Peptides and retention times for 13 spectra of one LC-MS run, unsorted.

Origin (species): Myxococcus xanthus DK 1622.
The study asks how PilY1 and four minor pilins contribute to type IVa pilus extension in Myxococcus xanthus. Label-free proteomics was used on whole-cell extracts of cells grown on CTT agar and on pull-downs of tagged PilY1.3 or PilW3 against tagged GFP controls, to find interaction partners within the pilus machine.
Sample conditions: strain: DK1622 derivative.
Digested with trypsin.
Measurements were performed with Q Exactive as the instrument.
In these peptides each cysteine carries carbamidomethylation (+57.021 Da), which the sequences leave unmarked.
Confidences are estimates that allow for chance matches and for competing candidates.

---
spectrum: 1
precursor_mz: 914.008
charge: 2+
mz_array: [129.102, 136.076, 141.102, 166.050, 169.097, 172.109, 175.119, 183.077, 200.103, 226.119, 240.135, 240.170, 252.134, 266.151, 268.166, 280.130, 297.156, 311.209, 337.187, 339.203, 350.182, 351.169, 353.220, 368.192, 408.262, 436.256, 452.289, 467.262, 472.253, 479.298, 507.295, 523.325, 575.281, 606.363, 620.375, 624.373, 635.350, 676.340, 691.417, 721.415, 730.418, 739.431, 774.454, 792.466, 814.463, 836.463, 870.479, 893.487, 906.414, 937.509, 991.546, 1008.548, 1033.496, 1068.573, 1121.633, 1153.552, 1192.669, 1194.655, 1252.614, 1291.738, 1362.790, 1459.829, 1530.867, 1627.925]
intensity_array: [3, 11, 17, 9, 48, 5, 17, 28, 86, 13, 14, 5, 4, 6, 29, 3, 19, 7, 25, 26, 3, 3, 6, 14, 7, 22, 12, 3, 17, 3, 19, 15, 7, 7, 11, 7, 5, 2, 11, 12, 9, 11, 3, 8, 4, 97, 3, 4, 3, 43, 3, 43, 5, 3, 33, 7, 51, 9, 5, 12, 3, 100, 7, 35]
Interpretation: AQPAPAVALATPGPLPAER (confidence 99%)
Annotated peaks:
  141.102 int(PA-CO)
  169.097 int(PA)
  172.109 a2
  175.119 y1
  183.077 b2-NH3
  200.103 b2
  226.119 int(QP)
  240.135 int(APA)
  252.134 int(PGP)
  266.151 int(PAP)
  268.166 int(PAV)
  280.130 b3-NH3
  297.156 b3
  337.187 int(PAPA)
  339.203 int(APAV)
  350.182 b4-H2O
  351.169 b4-NH3
  368.192 b4
  436.256 int(PAPAV)
  452.289 int(PAVAL)
  472.253 y4
  507.295 int(PAPAVA)
  523.325 int(PAVALA)
  635.350 b7
  721.415 y15-H2O^2
  730.418 y15^2
  814.463 y17^2
  836.463 y8
  937.509 y9
  1008.548 y10
  1121.633 y11
  1192.669 y12
  1291.738 y13
  1459.829 y15
  1530.867 y16
  1627.925 y17
tR = 40.1 min

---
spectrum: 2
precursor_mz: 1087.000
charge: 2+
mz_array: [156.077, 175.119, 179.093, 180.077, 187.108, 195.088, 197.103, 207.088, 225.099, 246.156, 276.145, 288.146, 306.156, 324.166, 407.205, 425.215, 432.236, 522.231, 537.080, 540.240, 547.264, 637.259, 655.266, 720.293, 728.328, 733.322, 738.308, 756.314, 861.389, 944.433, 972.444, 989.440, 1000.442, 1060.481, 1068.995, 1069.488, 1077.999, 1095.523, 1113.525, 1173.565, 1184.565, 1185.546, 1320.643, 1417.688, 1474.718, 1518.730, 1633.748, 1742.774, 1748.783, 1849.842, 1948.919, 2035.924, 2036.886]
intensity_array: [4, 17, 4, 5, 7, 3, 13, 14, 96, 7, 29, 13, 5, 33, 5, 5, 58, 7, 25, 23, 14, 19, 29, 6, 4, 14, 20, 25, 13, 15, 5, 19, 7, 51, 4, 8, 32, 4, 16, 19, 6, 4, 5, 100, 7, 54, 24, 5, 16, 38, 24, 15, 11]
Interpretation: HSVTDDTPFIAQQGEDWAR (confidence 99%)
Annotated peaks:
  175.119 y1
  187.108 int(SV)
  197.103 a2
  207.088 b2-H2O
  225.099 b2
  246.156 y2
  306.156 b3-H2O
  324.166 b3
  407.205 b4-H2O
  425.215 b4
  432.236 y3
  522.231 b5-H2O
  540.240 b5
  547.264 y4
  637.259 b6-H2O
  655.266 b6
  733.322 y6
  738.308 b7-H2O
  756.314 b7
  861.389 y7
  972.444 a9
  989.440 y8
  1000.442 b9
  1060.481 y9
  1077.999 prec-H2O^2
  1095.523 b10-H2O
  1113.525 b10
  1173.565 y10
  1184.565 b11
  1320.643 y11
  1417.688 y12
  1518.730 y13
  1633.748 y14
  1748.783 y15
  1849.842 y16
  1948.919 y17
  2035.924 y18
tR = 37.9 min

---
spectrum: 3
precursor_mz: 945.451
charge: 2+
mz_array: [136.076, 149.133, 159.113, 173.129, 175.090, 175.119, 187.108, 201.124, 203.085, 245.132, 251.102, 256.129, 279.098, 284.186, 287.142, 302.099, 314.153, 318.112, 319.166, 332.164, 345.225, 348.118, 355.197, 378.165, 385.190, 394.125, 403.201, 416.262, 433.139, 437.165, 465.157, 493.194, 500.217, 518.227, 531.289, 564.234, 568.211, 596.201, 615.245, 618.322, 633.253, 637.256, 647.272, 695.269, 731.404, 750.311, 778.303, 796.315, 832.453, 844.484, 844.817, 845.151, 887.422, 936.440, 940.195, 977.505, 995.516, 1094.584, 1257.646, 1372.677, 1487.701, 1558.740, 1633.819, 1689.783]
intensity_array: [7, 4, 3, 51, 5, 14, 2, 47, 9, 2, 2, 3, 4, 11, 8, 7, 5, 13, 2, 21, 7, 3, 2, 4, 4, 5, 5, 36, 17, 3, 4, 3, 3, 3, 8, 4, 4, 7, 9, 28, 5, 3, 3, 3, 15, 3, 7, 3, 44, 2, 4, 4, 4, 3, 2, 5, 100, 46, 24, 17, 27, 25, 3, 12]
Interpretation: SIMADDYVYTISDAGLR (confidence 99%)
Annotated peaks:
  136.076 immonium Y
  173.129 a2
  175.090 int(MA-CO)
  175.119 y1
  201.124 b2
  203.085 int(MA)
  245.132 int(IM)
  251.102 int(DY-CO)
  279.098 int(DY)
  302.099 int(ADD)
  314.153 b3-H2O
  318.112 int(MAD)
  332.164 b3
  345.225 y3
  378.165 int(DYV)
  385.190 b4-H2O
  394.125 int(DDY)
  403.201 b4
  416.262 y4
  433.139 int(MADD)
  493.194 int(DDYV)
  500.217 b5-H2O
  518.227 b5
  531.289 y5
  615.245 b6-H2O
  618.322 y6
  633.253 b6
  731.404 y7
  778.303 b7-H2O
  796.315 b7
  832.453 y8
  936.440 prec-H2O^2
  977.505 y9-H2O
  995.516 y9
  1094.584 y10
  1257.646 y11
  1372.677 y12
  1487.701 y13
  1558.740 y14
  1689.783 y15
tR = 50.8 min

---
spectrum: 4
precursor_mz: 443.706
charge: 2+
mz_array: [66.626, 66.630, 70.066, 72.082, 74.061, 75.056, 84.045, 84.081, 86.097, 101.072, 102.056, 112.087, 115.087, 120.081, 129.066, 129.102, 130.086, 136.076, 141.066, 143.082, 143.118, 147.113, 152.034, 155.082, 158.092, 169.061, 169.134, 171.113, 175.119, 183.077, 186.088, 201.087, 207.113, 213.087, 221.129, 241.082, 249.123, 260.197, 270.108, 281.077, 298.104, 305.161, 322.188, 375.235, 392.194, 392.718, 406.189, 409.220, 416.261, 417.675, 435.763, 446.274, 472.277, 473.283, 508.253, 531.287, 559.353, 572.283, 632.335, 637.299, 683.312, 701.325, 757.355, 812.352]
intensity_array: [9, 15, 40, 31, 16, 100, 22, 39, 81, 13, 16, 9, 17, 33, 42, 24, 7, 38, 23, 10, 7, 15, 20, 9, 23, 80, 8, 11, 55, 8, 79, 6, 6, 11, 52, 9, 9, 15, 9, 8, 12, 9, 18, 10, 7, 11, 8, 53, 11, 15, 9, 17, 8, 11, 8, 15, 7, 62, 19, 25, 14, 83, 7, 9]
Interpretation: GQEYSFR (confidence 99%)
Annotated peaks:
  84.045 immonium E-H2O
  101.072 immonium Q
  102.056 immonium E
  112.087 immonium R-NH3
  120.081 immonium F
  136.076 immonium Y
  158.092 a2
  169.061 b2-NH3
  175.119 y1
  186.088 b2
  298.104 b3-NH3
  305.161 y2-NH3
  322.188 y2
  392.194 y3-NH3
  406.189 y6-H2O^2
  409.220 y3
  572.283 y4
  683.312 y5-H2O
  701.325 y5
  812.352 y6-NH3
tR = 14.3 min

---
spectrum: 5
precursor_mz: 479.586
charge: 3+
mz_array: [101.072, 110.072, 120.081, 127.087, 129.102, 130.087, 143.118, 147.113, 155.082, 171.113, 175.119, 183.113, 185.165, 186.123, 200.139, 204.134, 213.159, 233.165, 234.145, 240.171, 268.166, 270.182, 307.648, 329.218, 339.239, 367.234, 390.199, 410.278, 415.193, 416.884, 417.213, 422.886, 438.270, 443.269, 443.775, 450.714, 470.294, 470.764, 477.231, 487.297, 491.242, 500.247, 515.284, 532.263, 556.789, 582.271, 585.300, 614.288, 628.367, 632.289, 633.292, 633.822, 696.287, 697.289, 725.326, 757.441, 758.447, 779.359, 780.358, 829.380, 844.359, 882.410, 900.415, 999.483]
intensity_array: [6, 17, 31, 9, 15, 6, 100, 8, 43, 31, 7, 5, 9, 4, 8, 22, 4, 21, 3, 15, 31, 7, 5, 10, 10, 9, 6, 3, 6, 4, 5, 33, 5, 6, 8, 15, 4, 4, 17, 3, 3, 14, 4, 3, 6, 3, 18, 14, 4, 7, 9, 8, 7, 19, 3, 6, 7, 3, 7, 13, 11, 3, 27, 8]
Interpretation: AVPGLVASQHSGEGK (confidence 99%)
Annotated peaks:
  101.072 immonium Q
  110.072 immonium H
  127.087 int(PG-CO)
  129.102 y1-H2O
  130.087 y1-NH3
  143.118 a2
  147.113 y1
  155.082 int(PG)
  171.113 b2
  185.165 int(LV-CO)
  186.123 y2-H2O
  204.134 y2
  213.159 int(LV)
  240.171 a3
  268.166 b3
  270.182 int(GLV)
  307.648 y6^2
  367.234 int(VPGL)
  390.199 y4
  410.278 a5
  415.193 y8^2
  422.886 y13^3
  438.270 b5
  450.714 y9^2
  477.231 y5
  491.242 y10-H2O^2
  500.247 y10^2
  556.789 y11^2
  585.300 y12^2
  614.288 y6
  633.822 y13^2
  725.326 y7-NH3
  829.380 y8
  882.410 y9-H2O
  900.415 y9
  999.483 y10
tR = 13.4 min

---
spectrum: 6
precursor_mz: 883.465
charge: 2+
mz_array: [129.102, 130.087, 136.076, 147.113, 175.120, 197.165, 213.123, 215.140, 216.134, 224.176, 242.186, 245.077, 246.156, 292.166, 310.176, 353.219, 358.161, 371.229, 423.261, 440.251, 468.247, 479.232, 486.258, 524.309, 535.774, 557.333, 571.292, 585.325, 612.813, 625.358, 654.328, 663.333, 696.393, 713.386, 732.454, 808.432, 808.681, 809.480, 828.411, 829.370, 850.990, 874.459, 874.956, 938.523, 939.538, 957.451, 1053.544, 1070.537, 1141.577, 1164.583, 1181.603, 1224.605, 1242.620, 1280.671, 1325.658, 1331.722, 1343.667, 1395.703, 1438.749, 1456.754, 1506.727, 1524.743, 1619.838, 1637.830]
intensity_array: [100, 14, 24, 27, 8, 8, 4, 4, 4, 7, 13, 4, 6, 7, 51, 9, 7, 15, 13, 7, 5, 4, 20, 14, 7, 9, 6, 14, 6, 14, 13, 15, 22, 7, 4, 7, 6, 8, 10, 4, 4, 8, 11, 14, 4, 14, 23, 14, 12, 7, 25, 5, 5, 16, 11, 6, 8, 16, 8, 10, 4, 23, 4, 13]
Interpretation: KLEDVQDEIATTLYK (confidence 99%)
Annotated peaks:
  129.102 y1-H2O
  130.087 y1-NH3
  136.076 immonium Y
  147.113 y1
  215.140 int(TL)
  224.176 b2-H2O
  242.186 b2
  245.077 int(ED)
  292.166 y2-H2O
  310.176 y2
  353.219 b3-H2O
  358.161 int(LED)
  371.229 b3
  423.261 y3
  468.247 b4-H2O
  479.232 b8^2
  486.258 b4
  524.309 y4
  535.774 b9^2
  557.333 a5
  571.292 b10^2
  585.325 b5
  612.813 b11-H2O^2
  625.358 y5
  663.333 b12-H2O^2
  696.393 y6
  713.386 b6
  809.480 y7
  828.411 b7
  874.459 prec-H2O^2
  874.956 prec-NH3^2
  938.523 y8
  957.451 b8
  1053.544 y9
  1070.537 b9
  1141.577 b10
  1164.583 y10-NH3
  1181.603 y10
  1224.605 b11-H2O
  1242.620 b11
  1280.671 y11
  1325.658 b12-H2O
  1343.667 b12
  1395.703 y12
  1438.749 b13-H2O
  1456.754 b13
  1506.727 y13-H2O
  1524.743 y13
  1637.830 y14
tR = 40.9 min

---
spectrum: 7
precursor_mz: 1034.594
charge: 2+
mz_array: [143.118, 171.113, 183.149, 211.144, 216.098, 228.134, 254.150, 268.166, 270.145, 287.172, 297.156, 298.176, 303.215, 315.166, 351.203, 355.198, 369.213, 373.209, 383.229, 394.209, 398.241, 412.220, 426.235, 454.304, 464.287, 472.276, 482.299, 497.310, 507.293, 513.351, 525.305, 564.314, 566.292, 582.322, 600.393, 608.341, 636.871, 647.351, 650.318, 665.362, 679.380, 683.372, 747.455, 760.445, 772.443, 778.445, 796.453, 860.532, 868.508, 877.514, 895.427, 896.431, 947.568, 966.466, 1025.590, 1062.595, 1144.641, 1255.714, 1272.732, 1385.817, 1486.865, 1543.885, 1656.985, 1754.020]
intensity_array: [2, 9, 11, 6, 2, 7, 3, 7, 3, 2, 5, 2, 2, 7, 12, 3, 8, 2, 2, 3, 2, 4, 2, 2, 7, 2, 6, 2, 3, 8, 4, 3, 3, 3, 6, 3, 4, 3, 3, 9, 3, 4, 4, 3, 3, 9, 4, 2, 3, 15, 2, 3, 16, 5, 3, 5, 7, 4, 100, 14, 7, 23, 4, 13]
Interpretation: VAGSPIGTIPIDSLFSPIRK (confidence 99%)
Annotated peaks:
  143.118 a2
  171.113 b2
  183.149 int(PI-CO)
  211.144 int(PI)
  216.098 int(AGS)
  228.134 b3
  268.166 int(PIG)
  287.172 a4
  297.156 b4-H2O
  298.176 int(SPI)
  303.215 y2
  315.166 b4
  355.198 int(GSPI)
  369.213 int(PIGT)
  394.209 b5-H2O
  412.220 b5
  482.299 int(PIGTI)
  497.310 a6
  507.293 b6-H2O
  513.351 y4
  525.305 b6
  564.314 b7-H2O
  582.322 b7
  636.871 y11^2
  665.362 b8-H2O
  683.372 b8
  747.455 y6
  772.443 y14^2
  778.445 b9-H2O
  796.453 b9
  860.532 y7
  868.508 y16-H2O^2
  877.514 y16^2
  947.568 y8
  1025.590 prec-H2O^2
  1062.595 y9
  1255.714 y11-NH3
  1272.732 y11
  1385.817 y12
  1486.865 y13
  1543.885 y14
  1656.985 y15
  1754.020 y16
tR = 60.6 min

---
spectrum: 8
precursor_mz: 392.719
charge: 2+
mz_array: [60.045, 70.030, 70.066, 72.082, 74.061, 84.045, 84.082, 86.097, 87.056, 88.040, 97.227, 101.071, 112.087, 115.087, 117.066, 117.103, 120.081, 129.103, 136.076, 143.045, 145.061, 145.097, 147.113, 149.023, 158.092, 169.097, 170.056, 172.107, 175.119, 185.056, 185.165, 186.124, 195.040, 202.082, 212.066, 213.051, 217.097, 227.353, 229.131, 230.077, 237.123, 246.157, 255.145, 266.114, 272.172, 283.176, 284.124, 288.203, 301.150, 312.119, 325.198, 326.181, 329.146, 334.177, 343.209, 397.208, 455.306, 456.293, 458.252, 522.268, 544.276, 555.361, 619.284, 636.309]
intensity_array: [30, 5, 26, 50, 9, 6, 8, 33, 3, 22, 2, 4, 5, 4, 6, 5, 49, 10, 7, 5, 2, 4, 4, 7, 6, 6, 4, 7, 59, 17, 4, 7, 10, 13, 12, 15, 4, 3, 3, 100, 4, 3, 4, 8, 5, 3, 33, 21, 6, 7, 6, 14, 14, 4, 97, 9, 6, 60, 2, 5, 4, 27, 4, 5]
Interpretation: DNVLPAR (confidence 99%)
Annotated peaks:
  70.066 immonium P
  72.082 immonium V
  86.097 immonium L/I
  87.056 immonium N
  88.040 a1
  112.087 immonium R-NH3
  158.092 y1-NH3
  169.097 int(PA)
  175.119 y1
  202.082 a2
  212.066 b2-H2O
  213.051 b2-NH3
  229.131 y2-NH3
  230.077 b2
  246.157 y2
  301.150 a3
  312.119 b3-NH3
  325.198 y3-H2O
  326.181 y3-NH3
  329.146 b3
  343.209 y3
  456.293 y4
  555.361 y5
tR = 12.9 min

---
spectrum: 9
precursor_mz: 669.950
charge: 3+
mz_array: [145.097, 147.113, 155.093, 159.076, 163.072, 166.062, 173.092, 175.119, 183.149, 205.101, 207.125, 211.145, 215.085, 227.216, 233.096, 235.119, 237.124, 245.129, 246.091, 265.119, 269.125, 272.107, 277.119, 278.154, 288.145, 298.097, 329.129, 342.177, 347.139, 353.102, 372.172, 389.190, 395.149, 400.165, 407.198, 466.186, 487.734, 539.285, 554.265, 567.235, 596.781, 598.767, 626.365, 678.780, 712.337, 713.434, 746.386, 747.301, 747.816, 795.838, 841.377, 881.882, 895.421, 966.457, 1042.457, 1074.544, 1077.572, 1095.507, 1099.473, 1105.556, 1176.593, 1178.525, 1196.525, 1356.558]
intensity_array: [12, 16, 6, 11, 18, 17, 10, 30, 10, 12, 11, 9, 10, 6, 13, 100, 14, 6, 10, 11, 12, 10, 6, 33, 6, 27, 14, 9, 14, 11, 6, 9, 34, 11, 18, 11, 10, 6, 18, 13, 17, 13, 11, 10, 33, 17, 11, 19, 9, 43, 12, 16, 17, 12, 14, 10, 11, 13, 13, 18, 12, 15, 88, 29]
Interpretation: GGMTAPHCPGGGSEGTFEMK (confidence 99%)
Annotated peaks:
  145.097 int(TA-CO)
  147.113 y1
  159.076 int(GT)
  173.092 int(TA)
  205.101 int(MT-CO)
  207.125 int(PH-CO)
  215.085 int(MT-H2O)
  233.096 int(MT)
  235.119 int(PH)
  246.091 b3
  269.125 y4-NH3^2
  277.119 int(FE)
  278.154 y2
  298.097 int(HC)
  329.129 b4-H2O
  347.139 b4
  389.190 y3-H2O
  395.149 int(PHC)
  400.165 b5-H2O
  407.198 y3
  466.186 int(APHC)
  554.265 y4
  598.767 y12^2
  678.780 y13^2
  712.337 y6
  795.838 y15^2
  841.377 y7
  881.882 y17^2
  1042.457 y10
  1099.473 y11
  1178.525 y12-H2O
  1196.525 y12
  1356.558 y13
tR = 22.4 min

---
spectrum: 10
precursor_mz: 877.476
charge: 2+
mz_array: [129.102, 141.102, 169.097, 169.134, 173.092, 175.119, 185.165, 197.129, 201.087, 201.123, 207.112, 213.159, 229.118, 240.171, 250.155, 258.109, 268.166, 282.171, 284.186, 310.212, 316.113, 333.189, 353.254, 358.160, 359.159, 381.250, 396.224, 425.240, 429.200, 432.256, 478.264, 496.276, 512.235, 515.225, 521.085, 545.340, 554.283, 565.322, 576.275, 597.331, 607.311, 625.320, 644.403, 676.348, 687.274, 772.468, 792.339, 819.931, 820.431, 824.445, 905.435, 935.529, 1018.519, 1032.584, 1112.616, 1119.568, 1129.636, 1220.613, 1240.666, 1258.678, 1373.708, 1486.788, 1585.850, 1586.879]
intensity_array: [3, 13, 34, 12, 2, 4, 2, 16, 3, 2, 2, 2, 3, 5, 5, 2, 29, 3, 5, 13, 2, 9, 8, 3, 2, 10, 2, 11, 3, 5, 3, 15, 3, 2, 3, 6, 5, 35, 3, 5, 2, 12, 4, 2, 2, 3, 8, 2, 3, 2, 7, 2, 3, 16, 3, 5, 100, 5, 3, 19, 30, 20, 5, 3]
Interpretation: APVLDEPPYQVIVGTR (confidence 99%)
Annotated peaks:
  141.102 a2
  169.097 b2
  169.134 int(PV-CO)
  175.119 y1
  185.165 int(VL-CO)
  197.129 int(PV)
  201.123 int(LD-CO)
  213.159 int(VL)
  229.118 int(LD)
  240.171 a3
  250.155 b3-H2O
  268.166 b3
  310.212 int(PVL)
  333.189 y3
  353.254 a4
  358.160 int(LDE)
  381.250 b4
  425.240 int(PVLD)
  432.256 y4
  478.264 b5-H2O
  496.276 b5
  545.340 y5
  554.283 int(PVLDE)
  565.322 y10^2
  607.311 b6-H2O
  625.320 b6
  644.403 y6
  772.468 y7
  935.529 y8
  1032.584 y9
  1112.616 y10-NH3
  1129.636 y10
  1240.666 y11-H2O
  1258.678 y11
  1373.708 y12
  1486.788 y13
  1585.850 y14
tR = 47.6 min

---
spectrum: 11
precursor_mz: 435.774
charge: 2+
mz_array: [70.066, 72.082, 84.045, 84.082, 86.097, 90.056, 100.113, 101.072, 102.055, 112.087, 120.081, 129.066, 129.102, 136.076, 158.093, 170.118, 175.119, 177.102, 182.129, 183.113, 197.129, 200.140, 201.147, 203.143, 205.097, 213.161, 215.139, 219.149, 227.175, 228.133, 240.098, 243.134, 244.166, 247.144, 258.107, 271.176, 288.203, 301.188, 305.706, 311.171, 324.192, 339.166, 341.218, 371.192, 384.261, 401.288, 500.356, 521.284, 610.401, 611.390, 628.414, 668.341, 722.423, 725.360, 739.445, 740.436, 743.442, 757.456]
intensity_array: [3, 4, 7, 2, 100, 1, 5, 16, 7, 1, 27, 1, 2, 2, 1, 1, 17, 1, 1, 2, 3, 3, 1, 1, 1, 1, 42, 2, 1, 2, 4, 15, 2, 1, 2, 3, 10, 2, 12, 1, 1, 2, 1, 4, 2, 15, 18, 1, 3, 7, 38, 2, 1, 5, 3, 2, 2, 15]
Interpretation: LEQVLLR (confidence 99%)
Annotated peaks:
  72.082 immonium V
  84.045 immonium E-H2O
  86.097 immonium L/I
  101.072 immonium Q
  102.055 immonium E
  112.087 immonium R-NH3
  158.093 y1-NH3
  175.119 y1
  200.140 int(QV-CO)
  213.161 int(VL)
  215.139 a2
  227.175 int(LL)
  228.133 int(QV)
  240.098 int(EQ-H2O)
  243.134 b2
  258.107 int(EQ)
  271.176 y2-NH3
  288.203 y2
  341.218 int(QVL)
  371.192 b3
  384.261 y3-NH3
  401.288 y3
  500.356 y4
  611.390 y5-NH3
  628.414 y5
  739.445 y6-H2O
  740.436 y6-NH3
  757.456 y6
tR = 28.0 min

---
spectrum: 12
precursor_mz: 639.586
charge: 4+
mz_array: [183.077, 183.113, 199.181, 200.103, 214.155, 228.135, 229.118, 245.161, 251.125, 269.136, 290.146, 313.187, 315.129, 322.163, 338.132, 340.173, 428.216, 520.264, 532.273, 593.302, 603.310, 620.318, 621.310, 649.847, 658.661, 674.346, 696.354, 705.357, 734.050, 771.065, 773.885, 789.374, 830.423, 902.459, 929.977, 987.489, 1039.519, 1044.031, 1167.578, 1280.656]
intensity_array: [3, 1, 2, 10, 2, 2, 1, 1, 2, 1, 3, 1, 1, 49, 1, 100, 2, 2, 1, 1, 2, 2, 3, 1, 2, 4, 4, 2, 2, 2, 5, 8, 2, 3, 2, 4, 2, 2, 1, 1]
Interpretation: GVAQILDAQIHELQHIDAAIEDR (confidence 99%)
Annotated peaks:
  228.135 b3
  290.146 y2
  313.187 int(AQI)
  315.129 int(DAQ)
  428.216 int(LDAQ)
  520.264 y9^2
  532.273 y4
  603.310 y5
  620.318 y16^3
  658.661 y17^3
  674.346 y6
  696.354 y18^3
  705.357 y12^2
  734.050 y19^3
  773.885 y13^2
  789.374 y7
  830.423 y14^2
  902.459 y8
  929.977 y16^2
  987.489 y17^2
  1039.519 y9
  1044.031 y18^2
  1167.578 y10
  1280.656 y11
tR = 65.7 min

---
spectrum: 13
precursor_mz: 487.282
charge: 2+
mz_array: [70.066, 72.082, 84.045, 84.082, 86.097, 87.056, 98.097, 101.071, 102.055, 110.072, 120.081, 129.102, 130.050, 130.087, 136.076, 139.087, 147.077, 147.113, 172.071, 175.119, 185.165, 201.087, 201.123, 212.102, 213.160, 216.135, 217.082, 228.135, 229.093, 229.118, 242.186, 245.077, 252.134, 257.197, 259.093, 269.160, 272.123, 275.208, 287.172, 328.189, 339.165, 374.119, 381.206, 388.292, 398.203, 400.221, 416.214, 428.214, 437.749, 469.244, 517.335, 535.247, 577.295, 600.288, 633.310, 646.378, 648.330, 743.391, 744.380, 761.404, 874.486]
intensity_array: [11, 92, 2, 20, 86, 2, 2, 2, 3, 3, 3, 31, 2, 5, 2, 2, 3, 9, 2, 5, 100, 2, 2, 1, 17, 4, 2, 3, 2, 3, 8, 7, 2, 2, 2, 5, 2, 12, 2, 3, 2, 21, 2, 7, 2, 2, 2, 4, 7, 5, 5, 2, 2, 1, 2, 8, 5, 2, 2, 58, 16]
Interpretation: VIDEELKK (confidence 99%)
Annotated peaks:
  72.082 immonium V
  84.045 immonium E-H2O
  84.082 immonium K-NH3
  86.097 immonium L/I
  102.055 immonium E
  129.102 y1-H2O
  130.087 y1-NH3
  147.113 y1
  185.165 a2
  201.123 int(ID-CO)
  213.160 b2
  217.082 int(DE-CO)
  229.118 int(ID)
  242.186 int(LK)
  245.077 int(DE)
  257.197 y2-H2O
  259.093 int(EE)
  275.208 y2
  328.189 b3
  374.119 int(DEE)
  381.206 y6^2
  388.292 y3
  437.749 y7^2
  517.335 y4
  646.378 y5
  743.391 y6-H2O
  744.380 y6-NH3
  761.404 y6
  874.486 y7
tR = 9.2 min